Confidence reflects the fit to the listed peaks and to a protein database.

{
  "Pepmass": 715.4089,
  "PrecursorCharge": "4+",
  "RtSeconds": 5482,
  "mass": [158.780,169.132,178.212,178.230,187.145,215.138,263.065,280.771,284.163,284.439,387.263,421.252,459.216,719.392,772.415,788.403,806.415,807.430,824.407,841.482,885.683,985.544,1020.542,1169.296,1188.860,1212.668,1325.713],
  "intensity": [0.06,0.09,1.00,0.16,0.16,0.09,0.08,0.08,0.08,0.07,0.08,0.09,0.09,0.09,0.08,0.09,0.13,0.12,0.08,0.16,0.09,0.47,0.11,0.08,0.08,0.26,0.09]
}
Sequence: HQLASISSPVVTSLLINLGSPVK[+114.0429]EVR, low
Precursor neutral mass: 2857.606 Da
Peak labels:
mz,ion
841.482,y6
421.252,y6^2
985.544,y8
1212.668,y10
1020.542,b10
719.392,b7-H2O
806.415,b8-H2O
284.163,int(SPV)

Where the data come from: Material from Homo sapiens was analysed. Sample conditions: strain: HEK293T; material: cells; genotype: mysterin RING finger mutant (H4014N) overexpression; extract: K-ε-GG ubiquitin remnant peptide enrichment. Proteins were cut into peptides with trypsin. Setup: Orbitrap Fusion Lumos, HCD.